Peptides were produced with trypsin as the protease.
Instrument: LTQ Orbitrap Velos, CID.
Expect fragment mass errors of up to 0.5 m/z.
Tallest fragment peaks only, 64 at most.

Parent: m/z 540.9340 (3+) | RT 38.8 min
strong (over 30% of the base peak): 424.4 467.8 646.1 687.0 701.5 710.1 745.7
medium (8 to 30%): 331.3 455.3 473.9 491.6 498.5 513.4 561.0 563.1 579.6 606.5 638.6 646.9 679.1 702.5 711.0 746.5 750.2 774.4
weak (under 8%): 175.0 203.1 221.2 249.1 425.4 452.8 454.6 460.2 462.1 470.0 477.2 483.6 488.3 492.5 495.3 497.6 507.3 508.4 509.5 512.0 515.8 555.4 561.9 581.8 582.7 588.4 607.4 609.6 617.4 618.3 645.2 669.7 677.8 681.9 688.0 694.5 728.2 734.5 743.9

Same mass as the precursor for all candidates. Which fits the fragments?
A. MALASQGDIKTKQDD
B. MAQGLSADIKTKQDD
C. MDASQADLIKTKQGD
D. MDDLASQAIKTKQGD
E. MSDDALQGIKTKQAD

Chosen: B (MAQGLSADIKTKQDD). Matching the b and y ions to the spectrum gives 12 for A, 15 for B, 3 for C, 2 for D and 4 for E.

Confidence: 99%
Peak identities: 646.1 [y_12++], 710.1 [y_13++], 745.7 [y_14++], 687.0 [b_13++], 424.4 [y_7++], 561.0 [y_10++], 473.9 [y_13+++], 331.3 [b_3], 606.5 [y_5], 774.4 [b_8], 203.1 [b_2], 734.5 [y_6], 249.1 [y_2]